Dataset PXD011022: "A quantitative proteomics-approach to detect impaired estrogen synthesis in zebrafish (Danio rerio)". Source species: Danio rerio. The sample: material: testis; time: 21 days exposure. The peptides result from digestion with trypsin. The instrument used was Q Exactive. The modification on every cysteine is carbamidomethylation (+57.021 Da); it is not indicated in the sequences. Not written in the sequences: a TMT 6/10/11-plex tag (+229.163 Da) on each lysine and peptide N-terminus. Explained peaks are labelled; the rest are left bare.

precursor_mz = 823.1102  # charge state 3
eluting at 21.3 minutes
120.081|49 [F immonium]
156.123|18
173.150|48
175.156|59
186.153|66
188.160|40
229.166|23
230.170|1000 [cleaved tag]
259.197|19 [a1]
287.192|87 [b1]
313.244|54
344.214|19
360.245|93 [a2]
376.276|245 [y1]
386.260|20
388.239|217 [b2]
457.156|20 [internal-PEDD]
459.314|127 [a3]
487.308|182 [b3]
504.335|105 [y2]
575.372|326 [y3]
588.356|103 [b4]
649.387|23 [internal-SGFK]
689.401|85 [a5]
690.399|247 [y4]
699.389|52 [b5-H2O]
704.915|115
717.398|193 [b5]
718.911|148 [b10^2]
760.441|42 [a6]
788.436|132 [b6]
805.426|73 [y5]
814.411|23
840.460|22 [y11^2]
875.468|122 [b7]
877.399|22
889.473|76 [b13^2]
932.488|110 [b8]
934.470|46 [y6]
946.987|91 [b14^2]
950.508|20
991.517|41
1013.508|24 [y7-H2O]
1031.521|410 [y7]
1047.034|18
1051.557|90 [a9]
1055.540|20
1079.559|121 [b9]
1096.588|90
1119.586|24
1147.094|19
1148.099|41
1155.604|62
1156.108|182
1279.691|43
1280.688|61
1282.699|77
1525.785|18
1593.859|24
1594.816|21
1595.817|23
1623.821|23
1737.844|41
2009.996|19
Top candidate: GTVTEASGFKPEDDAQK
Reliability: confident
Modified residues: only the fixed ones
Mass error: -5.0 ppm
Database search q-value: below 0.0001
Protein: Annexin A4 isoform X1 (anxa4, A0AC58GJ28)
Protein positions: 8-24
Taxon: Danio rerio
Residues whose order the peaks leave open: none